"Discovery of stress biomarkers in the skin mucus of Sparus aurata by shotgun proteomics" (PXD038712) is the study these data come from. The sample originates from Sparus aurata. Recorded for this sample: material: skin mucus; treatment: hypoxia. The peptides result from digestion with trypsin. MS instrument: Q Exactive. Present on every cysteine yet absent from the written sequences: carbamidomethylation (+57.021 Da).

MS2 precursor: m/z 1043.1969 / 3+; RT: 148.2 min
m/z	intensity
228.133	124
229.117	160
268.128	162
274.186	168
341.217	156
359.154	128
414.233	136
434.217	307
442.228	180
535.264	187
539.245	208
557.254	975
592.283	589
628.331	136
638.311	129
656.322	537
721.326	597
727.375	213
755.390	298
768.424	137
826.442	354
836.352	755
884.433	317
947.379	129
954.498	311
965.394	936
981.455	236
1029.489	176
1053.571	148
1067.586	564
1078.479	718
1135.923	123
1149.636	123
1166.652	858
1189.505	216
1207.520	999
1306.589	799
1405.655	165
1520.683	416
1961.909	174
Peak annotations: y2 (274.186) | y3 (434.217) | y4 (535.264) | y5 (592.283) | y6 (721.326) | y7 (836.352) | y8 (965.394) | y9 (1078.479) | y10 (1207.520) | y11 (1306.589) | y12 (1405.655) | y13 (1520.683) | y18 (1961.909) | y18^2+ (981.455) | b6 (727.375) | b7 (826.442) | b8 (954.498) | b9 (1067.586) | b10 (1166.652) | y8-H2O (947.379) | y10-H2O (1189.505) | int(VQ) (228.133) | int(VE) (229.117) | int(QLV) (341.217) | int(SGVD) (359.154) | int(PTSGV) (442.228) | int(PTSGVD) (557.254)
Possible sequences: {"WLGEQLVQLVPTSGVDVVELEDEGTCVR": "99%"}
Theoretical neutral mass: 3126.5543 Da; Precursor mass error: +4.6 ppm; Matched intensity: 81%; Protein match: Pyridoxal-dependent decarboxylase domain-containing protein 1 (PDXDC1, A0A671V460); Protein's organism: Sparus aurata; Residues whose order the peaks leave open: W1-L6, P11-V15, V27-R28